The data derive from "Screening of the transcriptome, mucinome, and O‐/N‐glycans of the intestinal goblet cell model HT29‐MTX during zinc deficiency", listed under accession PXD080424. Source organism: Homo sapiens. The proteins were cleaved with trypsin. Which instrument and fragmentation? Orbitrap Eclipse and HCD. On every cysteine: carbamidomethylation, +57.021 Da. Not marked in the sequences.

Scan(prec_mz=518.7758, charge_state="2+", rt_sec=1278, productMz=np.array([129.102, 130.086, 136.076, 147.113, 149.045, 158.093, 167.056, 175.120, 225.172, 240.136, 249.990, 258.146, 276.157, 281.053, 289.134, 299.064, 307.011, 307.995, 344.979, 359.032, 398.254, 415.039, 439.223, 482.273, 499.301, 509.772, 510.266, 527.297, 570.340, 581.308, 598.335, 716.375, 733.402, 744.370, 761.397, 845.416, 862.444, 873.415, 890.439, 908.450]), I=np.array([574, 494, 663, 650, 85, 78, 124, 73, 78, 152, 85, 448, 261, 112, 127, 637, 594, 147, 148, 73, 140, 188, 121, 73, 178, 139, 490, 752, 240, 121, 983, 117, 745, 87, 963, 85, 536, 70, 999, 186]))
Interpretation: RIQEAYEK
Confidence: very strong, 99%
Modifications: none
Calculated mass: 1035.5349 Da
Mass error: +2.1 ppm
Matched intensity: 75%
Backbone bonds with an ion: 5 of 7
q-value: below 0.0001
Protein match: Guanidino acid hydrolase, mitochondrial (AGMAT, Q9BSE5)
Order not shown by the fragments: R1-Q3
Fragment ions:
  129.102 y1-H2O
  130.086 y1-NH3
  136.076 immonium Y
  147.113 y1
  258.146 y2-H2O
  276.157 y2
  398.254 b3
  439.223 y3
  499.301 a4
  509.772 precursor-H2O^2+
  510.266 y4
  527.297 b4
  570.340 a5
  581.308 b5-NH3
  598.335 b5
  733.402 a6
  744.370 b6-NH3
  761.397 b6
  862.444 y7-H2O
  873.415 b7-NH3
  890.439 b7